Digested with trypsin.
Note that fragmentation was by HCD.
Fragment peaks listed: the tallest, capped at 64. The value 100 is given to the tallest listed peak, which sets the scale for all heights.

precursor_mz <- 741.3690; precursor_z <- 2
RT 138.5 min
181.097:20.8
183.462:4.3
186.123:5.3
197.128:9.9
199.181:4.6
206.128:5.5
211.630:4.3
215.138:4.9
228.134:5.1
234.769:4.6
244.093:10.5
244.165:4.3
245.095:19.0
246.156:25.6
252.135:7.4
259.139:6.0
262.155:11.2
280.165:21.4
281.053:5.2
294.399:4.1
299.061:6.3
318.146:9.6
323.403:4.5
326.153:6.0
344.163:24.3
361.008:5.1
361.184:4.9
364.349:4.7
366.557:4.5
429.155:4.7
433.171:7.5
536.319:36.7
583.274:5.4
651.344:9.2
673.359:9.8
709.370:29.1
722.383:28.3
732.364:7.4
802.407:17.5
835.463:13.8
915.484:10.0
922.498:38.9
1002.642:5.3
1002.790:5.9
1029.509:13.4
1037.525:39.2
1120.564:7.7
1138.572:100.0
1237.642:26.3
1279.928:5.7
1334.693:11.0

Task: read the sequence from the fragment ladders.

The neutral mass of the precursor (m/z 741.3690, 2+) is 1480.723 Da.

y ions read from the C-terminal end; the starting point is water plus a proton (19.018):
y? 536.319: +517.301 = a gap that this step does not resolve
y? 651.344: +115.025 = D
y? 722.383: +71.039 = A
y? 835.463: +113.080 = L/I
y? 922.498: +87.035 = S
y? 1037.525: +115.027 = D
y? 1138.572: +101.047 = T
y? 1237.642: +99.070 = V
y? 1334.693: +97.051 = P
MH+ - last y ion: 147.04 = M(+15.99)

From a start of one proton (1.007), the b ions read from the N-terminal end:
b2 245.095: +244.088 = tentatively D + E, or M(+15.99) + P, order unknown
b3 344.163: +99.068 = V

These steps get as far as M[Oxidation]PVTDSLAD(517.301 Da), leaving the gaps open. Mass does not tell L from I, so L stands for either.

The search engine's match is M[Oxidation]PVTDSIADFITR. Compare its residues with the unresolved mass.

The gap of 517.301 is FITR, calculated 517.301.
Calculated mass 1480.723 Da; observed 1480.723 Da.

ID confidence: 99%
Fragment annotation: 536.319 -> y4, 651.344 -> y5, 722.383 -> y6, 835.463 -> y7, 922.498 -> y8, 1037.525 -> y9, 1138.572 -> y10, 1237.642 -> y11, 1334.693 -> y12, 245.095 -> b2, 344.163 -> b3, 259.139 -> y2-NH3, 1120.564 -> y10-H2O, 181.097 -> b2-CH4SO, 280.165 -> b3-CH4SO, 326.153 -> b3-H2O, 583.274 -> b6-CH4SO, 709.370 -> parent-CH4SO^2, 732.364 -> parent-H2O^2, 197.128 -> PV internal, 215.138 -> IT internal
Probable second peptide in the scan: NAFRPQTVDQM[Oxidation]IEALQDAR (3+, m/z 740.37): 246.156 -> y2, 361.184 -> y3, 673.359 -> y6, 802.407 -> y7, 915.484 -> y8, 1029.509 -> b9